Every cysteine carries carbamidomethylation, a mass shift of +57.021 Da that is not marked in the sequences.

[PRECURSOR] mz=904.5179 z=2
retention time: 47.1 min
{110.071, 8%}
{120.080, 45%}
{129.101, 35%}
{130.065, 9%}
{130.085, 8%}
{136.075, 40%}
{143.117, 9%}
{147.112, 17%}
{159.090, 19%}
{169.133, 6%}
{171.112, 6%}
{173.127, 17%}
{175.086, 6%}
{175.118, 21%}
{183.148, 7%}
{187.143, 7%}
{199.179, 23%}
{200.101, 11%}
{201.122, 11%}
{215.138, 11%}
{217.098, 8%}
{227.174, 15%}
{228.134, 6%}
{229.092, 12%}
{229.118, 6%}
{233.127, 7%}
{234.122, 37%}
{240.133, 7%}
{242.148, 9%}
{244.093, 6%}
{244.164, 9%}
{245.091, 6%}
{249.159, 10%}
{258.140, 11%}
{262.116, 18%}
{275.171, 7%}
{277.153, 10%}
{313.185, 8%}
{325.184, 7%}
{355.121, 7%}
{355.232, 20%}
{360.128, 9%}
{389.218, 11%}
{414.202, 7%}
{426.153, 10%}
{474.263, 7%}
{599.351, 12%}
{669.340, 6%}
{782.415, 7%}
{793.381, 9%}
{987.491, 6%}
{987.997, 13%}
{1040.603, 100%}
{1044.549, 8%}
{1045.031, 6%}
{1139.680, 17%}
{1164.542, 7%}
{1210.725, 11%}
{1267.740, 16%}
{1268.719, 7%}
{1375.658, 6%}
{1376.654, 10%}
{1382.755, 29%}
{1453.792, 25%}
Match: IIQAN(deam)GAVPSGVLIALDR
Assignment confidence: 0.98
Alternative assignments: n/a
PTMs: deamidation on N5; Formula: C80H138N22O25; Monoisotopic mass: 1807.0203 Da; Cleavages seen: 8 of 17; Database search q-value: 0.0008
Peak identities: 175.118 is y1+; 199.179 is a2+; 227.174 is b2+; 228.134 is int GAV; 244.093 is int AN(deam)G; 313.185 is int IQA; 325.184 is int GAVP; 355.232 is b3+; 474.263 is y4+; 1040.603 is y10+; 1139.680 is y11+; 1267.740 is y13+; 1382.755 is y14+; 1453.792 is y15+

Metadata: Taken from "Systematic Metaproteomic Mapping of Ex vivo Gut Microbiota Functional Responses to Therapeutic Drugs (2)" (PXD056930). Recorded for this sample: organism: human gut metagenome; material: feces (ex vivo cultured gut microbiota). Proteins were proteolysed with trypsin. These are HCD spectra acquired on Orbitrap Exploris 480.